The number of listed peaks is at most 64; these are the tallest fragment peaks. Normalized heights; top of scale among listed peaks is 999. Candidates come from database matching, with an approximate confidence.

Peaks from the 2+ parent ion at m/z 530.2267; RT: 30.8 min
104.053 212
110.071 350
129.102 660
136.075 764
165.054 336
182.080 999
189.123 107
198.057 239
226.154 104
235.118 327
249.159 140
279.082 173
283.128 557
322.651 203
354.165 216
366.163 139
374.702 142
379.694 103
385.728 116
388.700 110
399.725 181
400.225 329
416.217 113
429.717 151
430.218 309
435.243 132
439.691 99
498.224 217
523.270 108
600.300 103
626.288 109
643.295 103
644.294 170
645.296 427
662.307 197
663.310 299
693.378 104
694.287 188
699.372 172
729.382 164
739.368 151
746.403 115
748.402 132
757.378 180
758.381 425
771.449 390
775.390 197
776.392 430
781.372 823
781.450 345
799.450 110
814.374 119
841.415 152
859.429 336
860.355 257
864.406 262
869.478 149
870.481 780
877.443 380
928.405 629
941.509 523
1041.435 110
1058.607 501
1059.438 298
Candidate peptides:
1) MM[Oxidation]KTEGPSY (moderate)
2) M[Oxidation]MKTEGPSY (very low)
From protein: Cyclin-K (CCNK, O75909)
Fragment assignments, taking the likeliest candidate: 104.053 (immonium M); 136.075 (immonium Y); 182.080 (y1); 279.082 (b2); 366.163 (y3); 439.691 (b8++); 498.224 (precursor-CH4SO++); 694.287 (b6); 781.372 (y7); 814.374 (b8-CH4SO); 860.355 (b8-H2O); 864.406 (y8-CH4SO); 928.405 (y8); 1059.438 (precursor)

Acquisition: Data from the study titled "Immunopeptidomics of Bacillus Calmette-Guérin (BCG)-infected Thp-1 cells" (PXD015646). Conditions of this sample: organism: Homo sapiens infected with Mycobacterium bovis BCG; strain: THP-1; material: macrophage-like cells (PMA-differentiated); treatment: infection with BCG-GFP; extract: HLA class I-bound peptides (W6/32 immunoprecipitation); fraction: pooled even HPLC fractions. The peptides under study were measured in the absence of a protease digestion step. Data were collected on Orbitrap Fusion Lumos.